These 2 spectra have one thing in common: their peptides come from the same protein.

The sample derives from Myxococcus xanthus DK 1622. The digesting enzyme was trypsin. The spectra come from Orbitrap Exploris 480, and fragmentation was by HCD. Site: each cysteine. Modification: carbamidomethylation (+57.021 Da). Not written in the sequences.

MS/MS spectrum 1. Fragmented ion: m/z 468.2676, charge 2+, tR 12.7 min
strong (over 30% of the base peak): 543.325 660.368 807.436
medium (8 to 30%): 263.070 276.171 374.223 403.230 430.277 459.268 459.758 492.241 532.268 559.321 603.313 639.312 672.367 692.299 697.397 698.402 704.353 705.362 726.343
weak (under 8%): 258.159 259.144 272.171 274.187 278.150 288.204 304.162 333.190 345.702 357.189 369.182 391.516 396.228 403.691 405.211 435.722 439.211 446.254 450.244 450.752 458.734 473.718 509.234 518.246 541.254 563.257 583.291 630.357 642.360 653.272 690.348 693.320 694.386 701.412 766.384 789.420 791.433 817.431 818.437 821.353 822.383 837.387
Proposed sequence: KFTEAALR
Certainty: 0.99
Also possible: none in contention
Interpreted peaks: b(2)-H2O 258.159, b(2)-NH3 259.144, b(2) 276.171, y(2) 288.204, y(4) 430.277, precursor-H2O++ 459.268, precursor-NH3++ 459.758, y(5) 559.321, y(6)-H2O 642.360, y(6) 660.368, y(7)-H2O 789.420, y(7) 807.436
Probably mixed in: SKQTLHDKPISFSTER, charge 4, m/z 469.25; its peaks: y(2) 304.162, y(3) 405.211, y(4) 492.241, y(5) 639.312, y(6) 726.343

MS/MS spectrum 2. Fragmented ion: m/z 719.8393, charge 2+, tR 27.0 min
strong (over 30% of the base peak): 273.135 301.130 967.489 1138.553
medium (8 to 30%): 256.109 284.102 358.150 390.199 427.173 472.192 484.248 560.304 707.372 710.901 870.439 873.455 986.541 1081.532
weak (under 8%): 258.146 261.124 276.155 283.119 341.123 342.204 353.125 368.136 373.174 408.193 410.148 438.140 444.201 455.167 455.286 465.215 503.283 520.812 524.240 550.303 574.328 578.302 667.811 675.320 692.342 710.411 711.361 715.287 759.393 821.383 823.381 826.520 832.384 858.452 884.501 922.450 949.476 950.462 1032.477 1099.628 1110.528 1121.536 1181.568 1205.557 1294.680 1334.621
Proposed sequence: NWGNPYFGINEK
Certainty: 0.99
Also possible: none in contention
Interpreted peaks: y(2)-H2O 258.146, int PY 261.124, a(2) 273.135, y(2) 276.155, b(2)-H2O 283.119, b(2)-NH3 284.102, b(2) 301.130, b(3)-NH3 341.123, b(3) 358.150, y(3)-NH3 373.174, y(3) 390.199, int PYF 408.193, a(4) 444.201, b(4)-NH3 455.167, int PYFG 465.215, b(4) 472.192, y(8)++ 484.248, y(4) 503.283, y(5) 560.304, int PYFGIN 692.342, y(6) 707.372, b(6)-NH3 715.287, y(7) 870.439, y(8)-H2O 949.476, y(8)-NH3 950.462, y(8) 967.489, y(9) 1081.532, y(10)-NH3 1121.536, y(10) 1138.553

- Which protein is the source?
  Biosynthetic arginine decarboxylase (speA, Q1D8R4).

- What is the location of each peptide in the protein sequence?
  NWGNPYFGINEK (43-54), KFTEAALR (622-629).

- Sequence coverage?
  covered=20; length=696 residues; coverage=3%